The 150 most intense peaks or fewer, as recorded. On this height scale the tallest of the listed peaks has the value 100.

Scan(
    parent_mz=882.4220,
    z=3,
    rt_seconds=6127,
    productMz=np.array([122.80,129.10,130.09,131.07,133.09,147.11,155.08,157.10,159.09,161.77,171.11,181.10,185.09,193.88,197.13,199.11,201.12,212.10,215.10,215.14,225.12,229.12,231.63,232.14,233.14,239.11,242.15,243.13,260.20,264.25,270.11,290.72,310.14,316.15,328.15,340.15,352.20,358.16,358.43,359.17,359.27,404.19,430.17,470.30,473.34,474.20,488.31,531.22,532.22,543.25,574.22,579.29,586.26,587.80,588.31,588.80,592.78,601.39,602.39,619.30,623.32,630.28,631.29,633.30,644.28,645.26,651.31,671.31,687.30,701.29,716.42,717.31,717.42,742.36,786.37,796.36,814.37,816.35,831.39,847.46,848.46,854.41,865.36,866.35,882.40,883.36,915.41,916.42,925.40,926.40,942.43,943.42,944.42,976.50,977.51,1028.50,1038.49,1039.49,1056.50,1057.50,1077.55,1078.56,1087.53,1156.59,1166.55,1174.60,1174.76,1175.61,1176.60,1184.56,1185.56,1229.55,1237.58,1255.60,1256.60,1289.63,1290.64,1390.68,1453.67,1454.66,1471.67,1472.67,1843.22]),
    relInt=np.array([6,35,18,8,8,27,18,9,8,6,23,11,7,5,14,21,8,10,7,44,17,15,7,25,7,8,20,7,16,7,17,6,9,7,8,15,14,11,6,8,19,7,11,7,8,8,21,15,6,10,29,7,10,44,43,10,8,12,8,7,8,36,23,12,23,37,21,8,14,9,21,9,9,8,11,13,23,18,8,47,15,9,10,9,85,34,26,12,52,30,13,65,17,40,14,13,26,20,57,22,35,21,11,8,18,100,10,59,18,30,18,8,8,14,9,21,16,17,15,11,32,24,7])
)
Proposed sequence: ELDGVHYELQATDPTEMDIEVIK
Match confidence: firm, 99%
Other contenders: nothing close
Mass error: -5.2 ppm; Cleavages seen: 19 of 22; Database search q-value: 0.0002; From protein: ADF-H domain-containing protein (AXG93_2727s1120, A0A176VEX0); Location: 170-192; Taxon: Marchantia polymorpha; Neutral mass: 2644.244 Da; Order not shown by the fragments: E1-L2, G4-H6
Fragment assignments: 129.10 (y(1)-H2O), 130.09 (y(1)-NH3), 147.11 (y(1)), 157.10 (int GV), 171.11 (int PT-CO), 181.10 (int PT-H2O), 199.11 (int PT), 201.12 (int LD-CO), 215.14 (a(2)), 225.12 (b(2)-H2O), 229.12 (int LD), 242.15 (int LQ), 243.13 (b(2)), 260.20 (y(2)), 310.14 (int PTE-H2O), 328.15 (int PTE), 340.15 (b(3)-H2O), 358.16 (b(3)), 359.27 (y(3)), 430.17 (int HYE), 470.30 (y(4)-H2O), 488.31 (y(4)), 543.25 (int HYEL), 574.22 (int PTEMD), 579.29 (y(10)-NH3 2+), 587.80 (y(10) 2+), 588.31 (y(10) 2+ isotope), 592.78 (b(10) 2+), 601.39 (y(5)), 602.39 (y(5) isotope), 619.30 (b(11)-H2O 2+), 623.32 (a(6)), 633.30 (b(6)-H2O), 651.31 (b(6)), 687.30 (int PTEMDI), 716.42 (y(6)), 717.42 (y(6) isotope), 786.37 (a(7)), 796.36 (b(7)-H2O), 814.37 (b(7)), 847.46 (y(7)), 848.46 (y(7) isotope), 915.41 (a(8)), 916.42 (a(8) isotope), 925.40 (b(8)-H2O), 926.40 (b(8)-H2O isotope), 943.42 (b(8)), 944.42 (b(8) isotope), 976.50 (y(8)), 977.51 (y(8) isotope), 1028.50 (a(9)), 1038.49 (b(9)-H2O), 1039.49 (b(9)-H2O isotope), 1056.50 (b(9)), 1057.50 (b(9) isotope), 1077.55 (y(9)), 1078.56 (y(9) isotope), 1156.59 (y(10)-H2O), 1166.55 (b(10)-H2O), 1174.60 (y(10)), 1175.61 (y(10) isotope), 1176.60 (y(10) 2nd isotope), 1184.56 (b(10)), 1185.56 (b(10) isotope), 1237.58 (b(11)-H2O), 1255.60 (b(11)), 1256.60 (b(11) isotope), 1289.63 (y(11)), 1290.64 (y(11) isotope), 1390.68 (y(12)), 1453.67 (b(13)-H2O), 1471.67 (b(13)), 1472.67 (b(13) isotope)

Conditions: The sample is from Marchantia polymorpha. The peptides result from digestion with trypsin. The instrument was Orbitrap Exploris 480, and the fragmentation method was HCD.